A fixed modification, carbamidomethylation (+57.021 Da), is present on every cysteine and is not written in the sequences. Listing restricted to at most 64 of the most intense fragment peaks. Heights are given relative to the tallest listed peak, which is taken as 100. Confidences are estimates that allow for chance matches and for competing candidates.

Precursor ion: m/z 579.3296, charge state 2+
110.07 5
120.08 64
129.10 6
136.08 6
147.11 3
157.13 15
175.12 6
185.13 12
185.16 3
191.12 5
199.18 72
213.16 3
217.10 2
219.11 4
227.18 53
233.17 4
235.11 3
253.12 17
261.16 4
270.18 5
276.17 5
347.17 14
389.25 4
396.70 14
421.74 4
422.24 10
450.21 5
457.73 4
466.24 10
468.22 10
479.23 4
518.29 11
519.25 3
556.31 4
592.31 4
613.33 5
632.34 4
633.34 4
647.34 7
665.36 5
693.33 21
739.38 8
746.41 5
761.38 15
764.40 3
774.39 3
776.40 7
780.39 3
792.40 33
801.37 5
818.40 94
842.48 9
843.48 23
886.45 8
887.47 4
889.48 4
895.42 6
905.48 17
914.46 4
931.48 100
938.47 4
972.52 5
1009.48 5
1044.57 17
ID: ILIGNEELTR, high
PTMs: none | Molecular formula: C50H88N14O17 | Share of listed intensity explained: 49% | Cleavages seen: 9 of 9 | Taxon: Mus musculus | Observed mass: 1156.645 Da
Peak identities: 175.12 y1, 199.18 a2, 227.18 b2, 276.17 y2, 389.25 y3, 457.73 y8-NH3 2+, 466.24 y8 2+, 518.29 y4, 647.34 y5, 761.38 y6, 801.37 y7-NH3, 818.40 y7, 914.46 y8-NH3, 931.48 y8, 1044.57 y9

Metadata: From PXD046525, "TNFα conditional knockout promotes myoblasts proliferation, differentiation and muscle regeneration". organism=Mus musculus. The protein sample was treated with trypsin for digestion. Which instrument and fragmentation? Orbitrap Exploris 480 and HCD.